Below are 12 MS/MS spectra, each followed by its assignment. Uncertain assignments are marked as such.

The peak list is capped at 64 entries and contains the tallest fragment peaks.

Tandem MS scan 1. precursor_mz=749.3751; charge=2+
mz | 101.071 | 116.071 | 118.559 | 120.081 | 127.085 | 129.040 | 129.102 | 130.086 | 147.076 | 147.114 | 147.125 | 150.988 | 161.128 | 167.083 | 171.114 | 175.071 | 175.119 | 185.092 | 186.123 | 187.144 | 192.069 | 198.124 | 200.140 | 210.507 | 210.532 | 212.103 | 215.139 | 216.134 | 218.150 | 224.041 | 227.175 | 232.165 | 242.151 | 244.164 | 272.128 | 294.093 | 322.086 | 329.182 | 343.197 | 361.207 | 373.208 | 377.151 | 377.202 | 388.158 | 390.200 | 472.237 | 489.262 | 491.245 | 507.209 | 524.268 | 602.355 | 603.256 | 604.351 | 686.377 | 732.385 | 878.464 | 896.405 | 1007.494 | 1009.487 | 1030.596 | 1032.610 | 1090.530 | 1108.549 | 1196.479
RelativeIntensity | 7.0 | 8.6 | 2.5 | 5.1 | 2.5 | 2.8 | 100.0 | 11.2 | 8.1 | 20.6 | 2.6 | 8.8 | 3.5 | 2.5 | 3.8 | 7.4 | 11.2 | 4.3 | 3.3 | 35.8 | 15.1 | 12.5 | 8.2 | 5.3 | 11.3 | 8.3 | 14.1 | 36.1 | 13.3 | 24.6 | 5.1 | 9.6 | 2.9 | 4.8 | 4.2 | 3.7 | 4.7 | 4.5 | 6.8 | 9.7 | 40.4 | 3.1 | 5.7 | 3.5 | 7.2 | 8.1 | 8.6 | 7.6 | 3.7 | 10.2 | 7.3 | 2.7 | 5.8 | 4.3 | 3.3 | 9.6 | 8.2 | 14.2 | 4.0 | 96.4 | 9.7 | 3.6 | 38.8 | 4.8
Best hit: SSSKTEEFLQE(+14.02)AK, 90%
Calculated monoisotopic mass: 1496.7359 Da
Bonds covered: 9 of 12
Protein: 6-phosphogluconate dehydrogenase, NADP(+)-dependent, decarboxylating (gndA, P80859)
Location: 35-47
Interpreted peaks: 101.07 = imm Q, 120.08 = imm F, 129.10 = y1-H2O, 130.09 = y1-NH3, 147.08 = a2, 147.11 = y1, 175.07 = b2, 200.14 = y2-H2O, 218.15 = y2, 343.20 = y3-H2O, 361.21 = y3, 390.20 = b4, 472.24 = y4-NH3, 489.26 = y4, 491.25 = b5, 507.21 = int. TEEF, 602.36 = y5, 603.26 = b6-NH3, 732.39 = y6-NH3, 878.46 = y7, 896.41 = b8, 1007.49 = y8, 1009.49 = b9, 1090.53 = y9-H2O, 1108.55 = y9

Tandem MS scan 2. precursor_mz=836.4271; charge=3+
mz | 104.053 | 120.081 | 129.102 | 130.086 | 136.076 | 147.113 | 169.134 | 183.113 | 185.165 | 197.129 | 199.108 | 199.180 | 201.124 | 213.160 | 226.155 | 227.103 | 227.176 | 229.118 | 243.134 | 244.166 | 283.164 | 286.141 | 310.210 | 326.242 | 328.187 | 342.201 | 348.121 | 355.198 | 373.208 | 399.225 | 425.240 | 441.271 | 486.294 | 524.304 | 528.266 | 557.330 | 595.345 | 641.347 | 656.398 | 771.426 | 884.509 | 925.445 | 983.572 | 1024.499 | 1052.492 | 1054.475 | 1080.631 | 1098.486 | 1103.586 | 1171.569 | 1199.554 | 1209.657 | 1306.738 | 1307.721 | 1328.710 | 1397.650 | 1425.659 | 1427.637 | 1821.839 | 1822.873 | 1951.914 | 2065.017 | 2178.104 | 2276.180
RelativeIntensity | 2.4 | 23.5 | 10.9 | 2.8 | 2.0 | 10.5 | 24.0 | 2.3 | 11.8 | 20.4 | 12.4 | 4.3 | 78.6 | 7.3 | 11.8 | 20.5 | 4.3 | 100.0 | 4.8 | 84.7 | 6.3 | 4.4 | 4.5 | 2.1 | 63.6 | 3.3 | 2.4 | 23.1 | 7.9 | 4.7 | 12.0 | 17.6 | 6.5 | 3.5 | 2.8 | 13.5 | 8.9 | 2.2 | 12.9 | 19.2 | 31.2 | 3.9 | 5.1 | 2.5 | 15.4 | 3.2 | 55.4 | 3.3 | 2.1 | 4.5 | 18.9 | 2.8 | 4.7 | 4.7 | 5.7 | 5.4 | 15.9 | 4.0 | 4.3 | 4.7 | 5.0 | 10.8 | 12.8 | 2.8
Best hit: DLVILESMEFPEPVIDVAIEPK plus an aluminium ion in place of three protons (+23.958 Da), site not determined, 90%
Protein: Elongation factor G (fusA, P80868)
Location: 393-414
Interpreted peaks: 104.05 = imm M, 120.08 = imm F, 129.10 = y1-H2O, 130.09 = y1-NH3, 147.11 = y1, 169.13 = int. PV-CO, 185.17 = int. LV-CO, 197.13 = int. PV, 199.11 = int. PE-CO, 199.18 = int. IL-CO, 201.12 = a2, 213.16 = int. LV, 226.16 = y2-H2O, 227.10 = int. PE, 227.18 = int. IL, 229.12 = b2, 243.13 = int. IE, 244.17 = y2, 286.14 = int. DVA, 310.21 = int. PVI, 326.24 = int. LVI, 328.19 = b3, 348.12 = int. SME, 355.20 = y3-H2O, 373.21 = y3, 399.23 = int. IDVA, 425.24 = int. PVID, 441.27 = b4, 486.29 = y4, 557.33 = y5, 595.35 = int. PVIDVA, 656.40 = y6, 771.43 = y7, 884.51 = y8, 983.57 = y9, 1054.48 = b9, 1080.63 = y10, 1306.74 = y12, 1427.64 = b12

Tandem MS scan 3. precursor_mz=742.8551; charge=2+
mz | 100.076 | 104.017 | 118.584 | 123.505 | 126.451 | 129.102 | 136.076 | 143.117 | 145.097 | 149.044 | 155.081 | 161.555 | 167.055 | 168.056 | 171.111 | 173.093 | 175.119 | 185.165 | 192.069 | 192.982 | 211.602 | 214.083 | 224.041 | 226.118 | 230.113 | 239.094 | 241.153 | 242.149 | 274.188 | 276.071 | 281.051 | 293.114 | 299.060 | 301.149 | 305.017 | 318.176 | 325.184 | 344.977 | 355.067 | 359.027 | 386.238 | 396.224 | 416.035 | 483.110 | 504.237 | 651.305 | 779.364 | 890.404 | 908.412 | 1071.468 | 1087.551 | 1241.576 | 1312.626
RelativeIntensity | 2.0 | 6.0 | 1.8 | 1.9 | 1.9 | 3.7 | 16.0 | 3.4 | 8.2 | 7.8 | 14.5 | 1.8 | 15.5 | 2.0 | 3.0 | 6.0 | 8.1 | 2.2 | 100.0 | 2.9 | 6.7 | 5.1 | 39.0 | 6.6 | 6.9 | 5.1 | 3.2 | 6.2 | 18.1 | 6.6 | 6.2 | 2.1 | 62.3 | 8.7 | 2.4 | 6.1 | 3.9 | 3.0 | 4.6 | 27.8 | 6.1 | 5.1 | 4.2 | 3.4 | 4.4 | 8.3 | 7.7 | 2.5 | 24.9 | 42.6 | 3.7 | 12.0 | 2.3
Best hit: ATAGLYEQFGEE(+14.02)R, 85%
Calculated monoisotopic mass: 1483.6943 Da
Bonds covered: 10 of 12
Protein: 2-oxoisovalerate dehydrogenase subunit beta (bfmBAB, P37941)
Location: 40-52
Interpreted peaks: 136.08 = imm Y, 145.10 = a2, 155.08 = b2-H2O, 173.09 = b2, 175.12 = y1, 226.12 = b3-H2O, 230.11 = int. TAG, 242.15 = int. AGL, 301.15 = b4, 318.18 = y2, 396.22 = b5-H2O, 504.24 = y4, 651.31 = y5, 779.36 = y6, 890.40 = y7-H2O, 908.41 = y7, 1071.47 = y8, 1241.58 = y10, 1312.63 = y11

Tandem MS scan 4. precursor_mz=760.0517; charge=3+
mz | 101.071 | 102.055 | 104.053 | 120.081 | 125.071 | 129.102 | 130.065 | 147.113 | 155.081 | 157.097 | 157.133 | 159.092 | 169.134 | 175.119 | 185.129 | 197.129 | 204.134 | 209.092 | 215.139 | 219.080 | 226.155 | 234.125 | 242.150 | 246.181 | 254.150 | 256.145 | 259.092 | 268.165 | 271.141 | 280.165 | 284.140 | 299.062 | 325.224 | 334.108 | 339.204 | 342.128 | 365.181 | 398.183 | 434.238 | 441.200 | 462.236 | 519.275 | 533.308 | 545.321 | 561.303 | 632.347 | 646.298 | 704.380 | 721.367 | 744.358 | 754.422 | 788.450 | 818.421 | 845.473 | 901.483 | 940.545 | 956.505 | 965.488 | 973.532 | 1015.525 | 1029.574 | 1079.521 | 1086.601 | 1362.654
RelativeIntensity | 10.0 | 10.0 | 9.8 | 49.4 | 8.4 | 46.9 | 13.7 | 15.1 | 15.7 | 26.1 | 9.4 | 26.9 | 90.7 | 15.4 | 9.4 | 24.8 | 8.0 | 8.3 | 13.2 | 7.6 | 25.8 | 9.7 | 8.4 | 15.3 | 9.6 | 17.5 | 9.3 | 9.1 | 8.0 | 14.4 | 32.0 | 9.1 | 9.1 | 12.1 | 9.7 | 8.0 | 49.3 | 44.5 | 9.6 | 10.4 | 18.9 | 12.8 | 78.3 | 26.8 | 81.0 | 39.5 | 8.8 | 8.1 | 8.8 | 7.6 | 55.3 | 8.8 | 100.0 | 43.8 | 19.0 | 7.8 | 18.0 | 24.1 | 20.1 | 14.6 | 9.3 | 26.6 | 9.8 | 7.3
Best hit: M(+15.99)ADPTIVEEIMNAVSIPVMAK as its M+3 isotope, 40%
Interpreted peaks: 102.06 = imm E, 104.05 = imm M, 129.10 = y1-H2O, 147.11 = y1, 155.08 = b2-CH4SO, 219.08 = b2, 334.11 = b3, 744.36 = b7, 1029.57 = y10

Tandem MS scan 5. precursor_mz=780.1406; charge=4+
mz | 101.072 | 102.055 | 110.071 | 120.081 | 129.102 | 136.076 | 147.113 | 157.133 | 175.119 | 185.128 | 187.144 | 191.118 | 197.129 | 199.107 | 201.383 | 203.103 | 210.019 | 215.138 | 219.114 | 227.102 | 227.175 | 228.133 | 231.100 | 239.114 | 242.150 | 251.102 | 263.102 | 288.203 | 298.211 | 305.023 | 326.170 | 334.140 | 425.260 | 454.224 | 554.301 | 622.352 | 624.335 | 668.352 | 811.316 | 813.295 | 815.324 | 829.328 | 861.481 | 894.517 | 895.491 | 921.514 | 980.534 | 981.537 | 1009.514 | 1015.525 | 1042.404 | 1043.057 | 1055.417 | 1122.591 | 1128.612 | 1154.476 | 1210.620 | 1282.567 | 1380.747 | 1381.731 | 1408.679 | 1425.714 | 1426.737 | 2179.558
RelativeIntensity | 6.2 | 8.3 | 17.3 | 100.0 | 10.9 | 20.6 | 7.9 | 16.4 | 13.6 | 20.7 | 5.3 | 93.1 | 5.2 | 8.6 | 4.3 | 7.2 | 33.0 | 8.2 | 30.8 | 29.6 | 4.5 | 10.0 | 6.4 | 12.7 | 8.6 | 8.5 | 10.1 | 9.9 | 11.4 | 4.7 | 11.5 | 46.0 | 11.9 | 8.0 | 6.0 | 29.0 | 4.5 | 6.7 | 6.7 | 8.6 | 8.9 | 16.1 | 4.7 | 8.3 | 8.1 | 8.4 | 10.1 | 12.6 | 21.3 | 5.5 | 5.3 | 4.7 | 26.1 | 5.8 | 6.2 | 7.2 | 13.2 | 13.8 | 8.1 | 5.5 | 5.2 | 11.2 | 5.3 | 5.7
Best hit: THE(+14.02)SDTGSPEVQIAILTDSINNLNEHLR, 55%; alternatively THESD(+14.02)TGSPEVQIAILTDSINNLNEHLR, 25%
Protein: Small ribosomal subunit protein uS15 (rpsO, P21473)
Location: 17-44
Interpreted peaks (top candidate): 101.07 = imm Q, 102.06 = imm E, 110.07 = imm H, 175.12 = y1, 239.11 = b2, 288.20 = y2, 298.21 = int. IAI, 326.17 = y5-NH3^2, 334.14 = b6-H2O^2, 425.26 = y3, 554.30 = y4, 668.35 = y5, 811.32 = b8-H2O, 829.33 = b8, 895.49 = y7, 1009.51 = y8, 1055.42 = b10, 1122.59 = y9, 1154.48 = b11, 1282.57 = b12, 1408.68 = y12-NH3, 1425.71 = y12

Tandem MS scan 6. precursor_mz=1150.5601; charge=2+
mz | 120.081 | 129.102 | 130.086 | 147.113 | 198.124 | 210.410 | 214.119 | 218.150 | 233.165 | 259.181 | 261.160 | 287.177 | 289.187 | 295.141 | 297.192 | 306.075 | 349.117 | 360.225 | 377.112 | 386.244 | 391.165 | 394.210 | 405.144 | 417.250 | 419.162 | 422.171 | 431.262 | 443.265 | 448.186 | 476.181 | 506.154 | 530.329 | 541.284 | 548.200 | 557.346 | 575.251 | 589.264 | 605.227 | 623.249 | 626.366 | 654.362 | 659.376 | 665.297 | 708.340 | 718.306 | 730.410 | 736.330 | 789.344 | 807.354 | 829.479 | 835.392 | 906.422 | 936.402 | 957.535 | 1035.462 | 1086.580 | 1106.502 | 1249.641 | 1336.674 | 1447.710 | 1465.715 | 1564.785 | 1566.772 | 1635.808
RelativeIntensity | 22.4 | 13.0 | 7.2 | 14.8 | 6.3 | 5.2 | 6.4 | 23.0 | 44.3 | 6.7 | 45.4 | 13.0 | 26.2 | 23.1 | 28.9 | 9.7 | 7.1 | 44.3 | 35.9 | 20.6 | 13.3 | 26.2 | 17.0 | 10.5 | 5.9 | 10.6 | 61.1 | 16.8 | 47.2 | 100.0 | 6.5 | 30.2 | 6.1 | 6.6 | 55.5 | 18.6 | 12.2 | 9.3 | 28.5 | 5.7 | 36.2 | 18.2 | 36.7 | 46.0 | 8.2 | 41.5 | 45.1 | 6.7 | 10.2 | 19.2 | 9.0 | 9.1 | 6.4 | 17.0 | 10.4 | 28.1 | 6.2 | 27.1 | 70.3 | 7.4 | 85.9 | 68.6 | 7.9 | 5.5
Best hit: FIVGPC[+47.9847]AVESYEQVAEVAAAAK, 40%
Interpreted peaks: 120.08 = imm F, 129.10 = y1-H2O, 130.09 = y1-NH3, 147.11 = y1, 214.12 = int. AAA, 218.15 = y2, 233.17 = a2, 261.16 = b2, 289.19 = y3, 306.08 = int. GPC[+47.9847], 360.23 = b3, 377.11 = int. GPC[+47.9847]A, 405.14 = int. VGPC[+47.9847], 417.25 = b4, 419.16 = int. PC[+47.9847]AV, 431.26 = y5, 530.33 = y6, 548.20 = int. PC[+47.9847]AVE, 659.38 = y7, 665.30 = b6, 708.34 = a7, 730.41 = y8, 736.33 = b7, 829.48 = y9, 957.54 = y10, 1086.58 = y11, 1249.64 = y12, 1336.67 = y13, 1447.71 = y14-H2O, 1465.72 = y14, 1564.79 = y15, 1635.81 = y16

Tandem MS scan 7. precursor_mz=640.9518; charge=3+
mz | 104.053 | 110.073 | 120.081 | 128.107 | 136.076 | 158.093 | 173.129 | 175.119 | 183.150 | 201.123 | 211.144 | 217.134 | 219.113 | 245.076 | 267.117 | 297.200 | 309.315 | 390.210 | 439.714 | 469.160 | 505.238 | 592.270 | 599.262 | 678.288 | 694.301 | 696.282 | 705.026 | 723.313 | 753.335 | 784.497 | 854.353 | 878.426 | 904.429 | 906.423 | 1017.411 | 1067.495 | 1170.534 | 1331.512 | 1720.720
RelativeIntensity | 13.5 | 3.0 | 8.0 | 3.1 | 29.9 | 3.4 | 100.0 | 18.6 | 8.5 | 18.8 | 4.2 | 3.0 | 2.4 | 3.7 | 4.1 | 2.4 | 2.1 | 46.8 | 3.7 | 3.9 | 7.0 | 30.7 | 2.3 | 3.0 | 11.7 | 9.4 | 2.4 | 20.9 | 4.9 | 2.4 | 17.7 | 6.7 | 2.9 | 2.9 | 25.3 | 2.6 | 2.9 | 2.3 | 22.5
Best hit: SLDELNPIYMMSDSGAR, carrying a sodium ion in place of a proton (+21.982 Da) at an undetermined site, 90%
Protein: DNA-directed RNA polymerase subunit beta' (rpoC, P37871)
Location: 719-735
Interpreted peaks: 104.05 = imm M, 136.08 = imm Y, 158.09 = y1-NH3, 173.13 = a2, 175.12 = y1, 183.15 = int. PI-CO, 201.12 = b2, 211.14 = int. PI, 390.21 = y4, 505.24 = y5, 592.27 = y6, 694.30 = b6, 723.31 = y7, 854.35 = y8, 904.43 = b8, 1017.41 = y9, 1067.50 = b9, 1720.72 = y15

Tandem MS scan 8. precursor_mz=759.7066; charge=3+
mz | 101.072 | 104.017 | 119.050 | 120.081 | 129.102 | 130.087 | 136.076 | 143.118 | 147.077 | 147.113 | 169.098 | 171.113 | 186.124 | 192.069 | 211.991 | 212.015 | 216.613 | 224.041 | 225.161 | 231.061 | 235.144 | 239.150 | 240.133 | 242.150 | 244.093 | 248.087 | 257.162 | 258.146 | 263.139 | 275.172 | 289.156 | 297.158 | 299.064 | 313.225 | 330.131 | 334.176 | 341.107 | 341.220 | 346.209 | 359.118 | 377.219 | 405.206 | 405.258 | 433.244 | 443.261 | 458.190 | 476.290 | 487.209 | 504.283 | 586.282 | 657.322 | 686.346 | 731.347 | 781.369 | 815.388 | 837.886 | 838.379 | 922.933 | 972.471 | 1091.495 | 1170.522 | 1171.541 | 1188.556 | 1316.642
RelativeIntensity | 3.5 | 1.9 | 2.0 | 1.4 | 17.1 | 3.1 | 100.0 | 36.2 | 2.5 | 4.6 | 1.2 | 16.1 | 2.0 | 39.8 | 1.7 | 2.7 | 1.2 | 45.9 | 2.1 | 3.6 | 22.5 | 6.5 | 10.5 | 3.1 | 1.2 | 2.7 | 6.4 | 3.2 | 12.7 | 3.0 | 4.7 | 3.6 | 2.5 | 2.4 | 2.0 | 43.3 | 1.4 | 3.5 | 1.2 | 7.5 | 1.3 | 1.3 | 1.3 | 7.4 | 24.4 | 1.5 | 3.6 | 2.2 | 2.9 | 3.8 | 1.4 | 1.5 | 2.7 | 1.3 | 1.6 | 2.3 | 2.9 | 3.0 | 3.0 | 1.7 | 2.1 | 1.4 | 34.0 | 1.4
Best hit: GIYVAVN(+0.98)DQKPFEENEPAQK, 70%; alternatively GIYVAVNDQ(+0.98)KPFEENEPAQK, 30%
Protein: UDP-N-acetylmuramoylalanine--D-glutamate ligase (murD, Q03522)
Location: 32-51
Interpreted peaks (top candidate): 101.07 = imm Q, 120.08 = imm F, 129.10 = y1-H2O, 130.09 = y1-NH3, 136.08 = imm Y, 143.12 = a2, 147.11 = y1, 169.10 = int. PA, 171.11 = b2, 231.06 = int. N(+0.98)D, 235.14 = int. YV-CO, 244.09 = int. DQ, 257.16 = y2-H2O, 258.15 = y2-NH3, 263.14 = int. YV, 275.17 = y2, 297.16 = int. PAQ, 330.13 = int. VN(+0.98)D, 334.18 = b3, 346.21 = y3, 359.12 = int. N(+0.98)DQ, 433.24 = b4, 443.26 = y4, 458.19 = int. VN(+0.98)DQ, 504.28 = b5, 686.35 = y6, 815.39 = y7, 837.89 = y14^2, 922.93 = y16^2, 972.47 = y17^2, 1091.50 = y9, 1171.54 = y10-NH3, 1188.56 = y10, 1316.64 = y11

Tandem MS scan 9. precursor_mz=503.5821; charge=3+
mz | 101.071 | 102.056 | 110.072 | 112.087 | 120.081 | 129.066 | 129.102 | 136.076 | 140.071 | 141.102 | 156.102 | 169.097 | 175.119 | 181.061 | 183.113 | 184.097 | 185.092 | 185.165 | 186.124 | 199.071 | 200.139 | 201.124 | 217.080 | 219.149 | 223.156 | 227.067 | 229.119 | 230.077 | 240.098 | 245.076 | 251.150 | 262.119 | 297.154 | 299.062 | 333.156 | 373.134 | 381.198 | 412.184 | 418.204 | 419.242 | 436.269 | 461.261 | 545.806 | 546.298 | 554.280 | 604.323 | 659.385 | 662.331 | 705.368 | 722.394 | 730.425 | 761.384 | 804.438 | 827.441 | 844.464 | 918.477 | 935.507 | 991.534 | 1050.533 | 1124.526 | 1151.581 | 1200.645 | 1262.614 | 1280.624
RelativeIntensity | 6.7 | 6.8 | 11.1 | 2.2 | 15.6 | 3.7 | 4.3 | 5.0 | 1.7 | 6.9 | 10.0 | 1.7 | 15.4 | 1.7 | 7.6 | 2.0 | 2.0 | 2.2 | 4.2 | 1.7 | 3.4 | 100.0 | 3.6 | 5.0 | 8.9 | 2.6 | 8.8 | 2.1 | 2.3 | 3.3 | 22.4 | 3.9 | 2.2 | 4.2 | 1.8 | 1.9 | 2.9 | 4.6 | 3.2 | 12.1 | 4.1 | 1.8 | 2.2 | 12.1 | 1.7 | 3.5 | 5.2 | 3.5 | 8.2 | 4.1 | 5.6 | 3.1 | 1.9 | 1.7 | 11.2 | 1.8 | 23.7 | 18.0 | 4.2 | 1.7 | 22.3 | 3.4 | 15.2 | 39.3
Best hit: DIETDNVTE(+14.02)FRR, 80%; alternatively DIETDNVTEFR(+14.02)R, 5%
Protein: Methylthioribose-1-phosphate isomerase (mtnA, O31662)
Location: 70-81
Interpreted peaks (top candidate): 102.06 = imm E, 112.09 = imm R-NH3, 120.08 = imm F, 175.12 = y1, 199.07 = int. TD-H2O, 201.12 = a2, 217.08 = int. TD, 229.12 = b2, 230.08 = int. DN, 461.26 = y3-NH3, 604.32 = y4-NH3, 705.37 = y5-NH3, 722.39 = y5, 804.44 = y6-NH3, 918.48 = y7-NH3, 935.51 = y7, 1050.53 = y8, 1151.58 = y9, 1262.61 = y10-H2O, 1280.62 = y10

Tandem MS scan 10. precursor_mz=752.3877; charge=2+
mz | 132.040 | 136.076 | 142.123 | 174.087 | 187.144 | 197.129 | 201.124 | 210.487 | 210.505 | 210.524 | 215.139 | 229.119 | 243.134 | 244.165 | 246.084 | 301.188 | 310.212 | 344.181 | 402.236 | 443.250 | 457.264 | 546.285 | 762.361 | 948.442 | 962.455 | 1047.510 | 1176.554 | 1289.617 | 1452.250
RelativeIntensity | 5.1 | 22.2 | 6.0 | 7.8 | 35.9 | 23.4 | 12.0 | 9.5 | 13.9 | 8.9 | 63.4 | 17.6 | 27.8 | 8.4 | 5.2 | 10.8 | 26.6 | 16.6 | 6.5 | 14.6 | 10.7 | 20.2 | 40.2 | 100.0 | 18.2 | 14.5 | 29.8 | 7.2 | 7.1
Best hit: none found

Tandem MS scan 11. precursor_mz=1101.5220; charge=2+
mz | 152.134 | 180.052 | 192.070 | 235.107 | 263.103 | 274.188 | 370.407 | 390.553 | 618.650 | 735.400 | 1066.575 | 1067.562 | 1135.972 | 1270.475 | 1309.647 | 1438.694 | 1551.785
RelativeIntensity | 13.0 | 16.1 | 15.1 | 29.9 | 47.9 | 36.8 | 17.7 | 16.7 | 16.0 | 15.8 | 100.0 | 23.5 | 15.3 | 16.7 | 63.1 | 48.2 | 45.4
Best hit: unassigned

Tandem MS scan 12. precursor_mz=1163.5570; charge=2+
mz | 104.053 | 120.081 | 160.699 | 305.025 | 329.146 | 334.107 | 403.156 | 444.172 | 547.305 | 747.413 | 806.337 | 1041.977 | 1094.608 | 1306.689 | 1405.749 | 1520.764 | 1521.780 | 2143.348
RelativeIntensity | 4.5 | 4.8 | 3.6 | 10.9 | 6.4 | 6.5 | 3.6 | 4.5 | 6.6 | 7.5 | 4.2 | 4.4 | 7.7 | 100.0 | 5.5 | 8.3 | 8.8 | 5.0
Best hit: unknown

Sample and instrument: Sample origin: Bacillus subtilis subsp. subtilis str. 168. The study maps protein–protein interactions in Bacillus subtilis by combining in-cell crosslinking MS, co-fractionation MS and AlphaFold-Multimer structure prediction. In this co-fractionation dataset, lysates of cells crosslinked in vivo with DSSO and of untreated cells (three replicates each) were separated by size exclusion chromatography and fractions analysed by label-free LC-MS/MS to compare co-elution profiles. The peptides come from proteins digested with trypsin. Instrument of acquisition: Q Exactive.